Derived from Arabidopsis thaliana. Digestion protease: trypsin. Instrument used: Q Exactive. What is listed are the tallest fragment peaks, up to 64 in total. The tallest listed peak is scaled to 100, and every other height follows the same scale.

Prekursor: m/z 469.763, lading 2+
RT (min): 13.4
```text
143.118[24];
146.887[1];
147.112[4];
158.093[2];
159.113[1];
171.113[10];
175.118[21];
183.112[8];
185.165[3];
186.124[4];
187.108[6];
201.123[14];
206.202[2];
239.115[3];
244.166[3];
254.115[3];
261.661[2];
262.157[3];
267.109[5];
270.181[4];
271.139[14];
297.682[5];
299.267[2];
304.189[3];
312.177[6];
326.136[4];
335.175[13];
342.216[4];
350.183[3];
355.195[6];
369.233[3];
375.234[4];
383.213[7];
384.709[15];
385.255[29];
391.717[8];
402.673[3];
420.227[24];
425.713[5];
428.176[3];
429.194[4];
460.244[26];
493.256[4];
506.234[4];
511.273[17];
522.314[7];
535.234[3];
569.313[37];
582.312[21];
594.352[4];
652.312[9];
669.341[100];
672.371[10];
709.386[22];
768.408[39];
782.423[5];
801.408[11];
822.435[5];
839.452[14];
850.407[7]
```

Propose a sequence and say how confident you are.
- GLVSAQAHR - 99%

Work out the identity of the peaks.
mz,ion
143.12,a2+
158.09,y1-NH3+
159.11,int(VS-CO)
171.11,b2+
175.12,y1+
187.11,int(VS)
270.18,b3+
271.14,int(AQA)
312.18,y2+
335.18,y6++
383.21,y3+
384.71,y7++
511.27,y4+
582.31,y5+
652.31,y6-NH3+
669.34,y6+
768.41,y7+

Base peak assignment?
You are looking at y6+ at m/z 669.341, which corresponds to the last 6 residues (SAQAHR), charge 1+.

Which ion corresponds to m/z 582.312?
The peak at m/z 582.312 belongs to y5+, i.e. the last 5 residues (AQAHR), charge 1+.

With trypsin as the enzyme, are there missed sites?
The peptide contains none.

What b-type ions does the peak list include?
b2 and b3.